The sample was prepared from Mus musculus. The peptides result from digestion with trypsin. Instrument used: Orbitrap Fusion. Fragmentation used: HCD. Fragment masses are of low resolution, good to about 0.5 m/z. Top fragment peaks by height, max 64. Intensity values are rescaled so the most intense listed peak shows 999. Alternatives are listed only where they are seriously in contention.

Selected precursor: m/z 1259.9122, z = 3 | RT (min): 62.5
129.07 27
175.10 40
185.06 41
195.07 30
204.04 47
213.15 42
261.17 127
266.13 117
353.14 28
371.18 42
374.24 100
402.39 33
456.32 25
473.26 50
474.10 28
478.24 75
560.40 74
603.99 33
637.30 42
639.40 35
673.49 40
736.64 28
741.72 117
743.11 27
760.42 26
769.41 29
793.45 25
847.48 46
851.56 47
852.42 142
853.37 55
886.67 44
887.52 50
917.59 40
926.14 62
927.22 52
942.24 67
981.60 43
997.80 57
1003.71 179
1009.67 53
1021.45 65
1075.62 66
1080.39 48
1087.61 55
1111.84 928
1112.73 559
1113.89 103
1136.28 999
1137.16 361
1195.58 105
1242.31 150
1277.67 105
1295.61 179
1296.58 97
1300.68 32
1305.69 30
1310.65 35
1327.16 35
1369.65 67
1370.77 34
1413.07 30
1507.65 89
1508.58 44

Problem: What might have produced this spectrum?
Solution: ALEAAASHTPMGSAPDPPAPDSAYCSSSSSSSSLSVLGGK 99%

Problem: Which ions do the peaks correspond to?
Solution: {"204.04": "y2", "261.17": "y3", "374.24": "y4", "473.26": "y5", "560.40": "y6", "673.49": "y7", "760.42": "y8", "847.48": "y9", "1021.45": "y11", "1195.58": "y13", "1369.65": "y15", "1003.71": "y21^2+", "1087.61": "y23^2+", "1136.28": "y24^2+", "1242.31": "y26^2+", "185.06": "b2", "852.42": "b9", "1080.39": "b11", "1295.61": "b14", "1507.65": "b16", "851.56": "b18^2+", "129.07": "y1-H2O", "1277.67": "y27^2+ or b14-H2O", "853.37": "b9 isotope", "1296.58": "b14 isotope", "1370.77": "y15 isotope", "1508.58": "b16 isotope"}

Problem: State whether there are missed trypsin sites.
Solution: No missed sites.